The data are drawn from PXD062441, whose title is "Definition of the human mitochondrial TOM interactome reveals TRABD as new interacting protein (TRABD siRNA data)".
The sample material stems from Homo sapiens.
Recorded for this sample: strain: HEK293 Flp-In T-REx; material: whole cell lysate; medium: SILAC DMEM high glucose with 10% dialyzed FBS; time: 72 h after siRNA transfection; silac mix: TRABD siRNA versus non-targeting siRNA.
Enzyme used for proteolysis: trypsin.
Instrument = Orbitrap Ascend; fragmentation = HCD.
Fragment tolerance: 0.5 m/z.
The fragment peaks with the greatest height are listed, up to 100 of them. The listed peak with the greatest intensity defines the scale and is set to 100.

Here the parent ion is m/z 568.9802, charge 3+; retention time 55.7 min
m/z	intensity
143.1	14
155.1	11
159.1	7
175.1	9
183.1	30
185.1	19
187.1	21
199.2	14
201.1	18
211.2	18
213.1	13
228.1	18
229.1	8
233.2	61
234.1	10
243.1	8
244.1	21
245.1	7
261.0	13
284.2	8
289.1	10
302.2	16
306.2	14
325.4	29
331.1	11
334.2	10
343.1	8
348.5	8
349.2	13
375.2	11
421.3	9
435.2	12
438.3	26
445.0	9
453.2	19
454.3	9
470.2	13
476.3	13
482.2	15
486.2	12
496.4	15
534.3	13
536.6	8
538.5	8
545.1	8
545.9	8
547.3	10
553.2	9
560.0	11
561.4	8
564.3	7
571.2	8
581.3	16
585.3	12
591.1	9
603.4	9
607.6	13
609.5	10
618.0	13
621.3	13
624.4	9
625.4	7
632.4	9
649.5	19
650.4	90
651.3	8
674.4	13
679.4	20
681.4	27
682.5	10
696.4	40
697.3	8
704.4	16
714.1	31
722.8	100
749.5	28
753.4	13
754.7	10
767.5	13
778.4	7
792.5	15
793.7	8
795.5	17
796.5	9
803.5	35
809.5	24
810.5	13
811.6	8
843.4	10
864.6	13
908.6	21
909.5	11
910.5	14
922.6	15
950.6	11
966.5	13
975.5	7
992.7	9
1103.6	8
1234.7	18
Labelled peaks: y1 +K[Label:13C(6)15N(2)] 155.1, y2 +F 302.2, y3 +K[Label:13C(6)15N(2)] 438.3, y4 +D 553.2, y5 +P 650.4, y6 +V 749.5, y7 +D 864.6, y8 +Q 992.7, y10 +NQ 1234.7, y10(2+) 618.0, y11(2+) +L 674.4, y12(2+) +P 722.8, b5 585.3, y5-H2O 632.4, y8-NH3 975.5, y9-NH3 1103.6, y12-H2O(2+) 714.1, b2-H2O 243.1, b4-H2O 453.2, b6-NH3 696.4, a2 233.2, b7(2+) or y3-NH3 421.3, y5 13C 651.3, b6-NH3 13C 697.3
Rank 1: LFPLNQQDVPDK[Label:13C(6)15N(2)]FK[Label:13C(6)15N(2)] (confident, 99%)
Elemental formula: C67[13C]12H121N15[15N]4O22
Matched intensity: 36%
Bond coverage: 12 of 13
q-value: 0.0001
Source protein: Translation initiation factor eIF2B subunit alpha (EIF2B1, Q14232)
Location: 238-251
Observed mass: 1703.919 Da